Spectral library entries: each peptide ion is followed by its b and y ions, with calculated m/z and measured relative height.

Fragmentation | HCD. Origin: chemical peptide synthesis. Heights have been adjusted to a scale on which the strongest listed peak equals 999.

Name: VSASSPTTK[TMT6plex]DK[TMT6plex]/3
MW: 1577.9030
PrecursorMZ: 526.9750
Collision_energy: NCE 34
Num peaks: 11
187.108 100 b2
376.276 110 y1
424.784 20 y3^2
475.308 80 y4^2
491.303 30 y2
525.832 100 y5^2
574.358 999 y6^2
617.874 330 y7^2
661.390 460 y8^2
696.909 430 y9^2
740.425 340 y10^2

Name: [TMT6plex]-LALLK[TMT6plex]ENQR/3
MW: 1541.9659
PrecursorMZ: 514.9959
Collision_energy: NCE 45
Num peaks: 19
175.119 769 y1
303.178 140 y2
343.254 649 b1
414.291 999 b2
417.220 370 y3
452.264 30 y5^2
499.362 420 b5^2
508.806 40 y6^2
527.375 849 b3
546.263 150 y4
563.884 130 b6^2
565.348 60 y7^2
600.867 120 y8^2
620.905 70 b7^2
640.460 330 b4
903.521 80 y5
1016.605 90 y6
1129.689 40 y7
1200.726 70 y8

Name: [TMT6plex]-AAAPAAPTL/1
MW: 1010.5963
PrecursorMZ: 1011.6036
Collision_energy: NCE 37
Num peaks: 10
233.150 80 y2
301.207 380 b1
330.202 280 y3
372.244 929 b2
401.239 50 y4
443.282 999 b3
540.334 150 b4
569.329 40 y6
611.371 579 b5
682.409 200 b6

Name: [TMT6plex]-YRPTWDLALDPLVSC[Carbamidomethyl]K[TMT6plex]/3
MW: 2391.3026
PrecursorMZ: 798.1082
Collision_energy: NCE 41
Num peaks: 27
275.171 10 b2^2
376.276 340 y1
393.234 80 b1
466.775 20 y6^2
467.261 20 b5^2
524.774 999 b6^2
536.306 210 y2
549.335 80 b2
580.831 30 y8^2
581.316 260 b7^2
616.835 310 b8^2
623.338 639 y3
673.377 60 b9^2
722.407 350 y4
730.405 100 y11^2
730.890 460 b10^2
747.435 10 b4
779.417 30 b11^2
835.491 100 y5
932.544 270 y6
1048.541 260 b6
1160.655 30 y8
1161.625 80 b7
1232.662 100 b8
1344.776 20 y10
1345.747 20 b9
1460.774 160 b10

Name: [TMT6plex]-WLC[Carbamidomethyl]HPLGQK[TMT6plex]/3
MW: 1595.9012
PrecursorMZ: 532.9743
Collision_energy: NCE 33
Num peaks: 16
376.276 190 y1
386.250 500 y5^2
413.715 280 b4^2
416.250 90 b1
454.779 30 y6^2
462.242 60 b5^2
504.334 120 y2
518.784 70 b6^2
529.334 170 b2
547.294 30 b7^2
561.356 999 y3
591.337 10 y8^2
674.440 330 y4
689.364 619 b3
771.493 380 y5
826.423 460 b4

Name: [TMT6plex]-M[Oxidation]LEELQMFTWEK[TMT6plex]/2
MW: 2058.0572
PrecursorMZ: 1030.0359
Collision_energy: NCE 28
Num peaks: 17
376.276 999 y1
377.206 500 b1
490.290 260 b2
505.318 719 y2
619.332 200 b3
691.398 679 y3
748.375 380 b4
792.445 460 y4
861.459 360 b5
939.514 470 y5
989.518 749 b6
1070.554 260 y6
1120.558 270 b7
1198.613 220 y7
1267.626 190 b8
1311.697 310 y8
1440.740 200 y9

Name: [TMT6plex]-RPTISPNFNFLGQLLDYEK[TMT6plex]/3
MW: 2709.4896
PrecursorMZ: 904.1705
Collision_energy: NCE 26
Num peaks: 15
376.276 200 y1
505.318 200 y2
628.851 200 b9^2
668.382 599 y3
702.385 599 b10^2
758.927 599 b11^2
783.409 799 y4
787.438 400 b12^2
851.467 999 b13^2
896.493 799 y5
908.009 999 b14^2
964.551 599 b15^2
1009.577 200 y6
1022.065 400 b16^2
1194.657 400 y8

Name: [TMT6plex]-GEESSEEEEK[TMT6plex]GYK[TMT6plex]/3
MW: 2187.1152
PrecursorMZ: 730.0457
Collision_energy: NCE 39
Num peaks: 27
287.192 290 b1
376.276 959 y1
416.234 639 b2
477.313 909 y4^2
539.339 290 y2
541.834 639 y5^2
545.277 619 b3
596.361 999 y3
606.355 539 y6^2
632.309 270 b4
670.877 360 y7^2
719.341 220 b5
735.398 150 y8^2
778.914 160 y9^2
796.888 310 b10^2
822.430 360 y10^2
825.399 240 b11^2
848.383 370 b6
886.951 210 y11^2
906.931 170 b12^2
951.473 110 y12^2
953.618 100 y4
977.426 350 b7
1082.661 60 y5
1106.469 220 b8
1211.704 50 y6
1235.511 210 b9

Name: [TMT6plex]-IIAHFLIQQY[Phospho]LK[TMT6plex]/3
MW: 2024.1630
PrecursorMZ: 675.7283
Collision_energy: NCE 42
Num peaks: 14
332.721 999 b4^2
343.254 120 b1
376.276 340 y1
406.255 370 b5^2
456.338 170 b2
462.797 100 b6^2
489.360 190 y2
519.339 20 b7^2
527.375 839 b3
664.434 380 b4
732.389 110 y3
811.503 80 b5
924.587 50 b6
1101.591 20 y6

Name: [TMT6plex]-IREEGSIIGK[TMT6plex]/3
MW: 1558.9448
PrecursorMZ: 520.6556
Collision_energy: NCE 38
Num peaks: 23
250.181 40 b2^2
273.694 30 y3^2
314.703 50 b3^2
343.254 30 b1
376.276 130 y1
379.224 120 b4^2
407.735 50 b5^2
433.297 999 y2
451.251 300 b6^2
507.793 230 b7^2
546.381 529 y3
564.335 120 b8^2
592.845 30 b9^2
609.356 20 y9^2
659.465 50 y4
746.497 20 y5
757.441 20 b4
803.519 60 y6
814.462 10 b5
901.494 80 b6
1014.578 80 b7
1127.662 20 b8
1184.684 10 b9

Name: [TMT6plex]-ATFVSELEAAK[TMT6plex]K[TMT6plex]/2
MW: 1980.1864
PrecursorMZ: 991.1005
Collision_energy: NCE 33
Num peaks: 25
301.207 579 b1
376.276 679 y1
402.255 500 b2
549.323 789 b3
559.371 130 y6^2
648.392 999 b4
733.534 380 y2
735.424 320 b5
803.466 480 b11^2
804.571 360 y3
841.000 190 y11^2
864.466 539 b6
875.608 689 y4
977.551 440 b7
1004.650 420 y5
1106.593 450 b8
1117.734 460 y6
1177.630 240 b9
1246.777 170 y7
1248.667 240 b10
1333.809 769 y8
1432.878 320 y9
1579.946 170 y10
1605.925 110 b11
1680.994 110 y11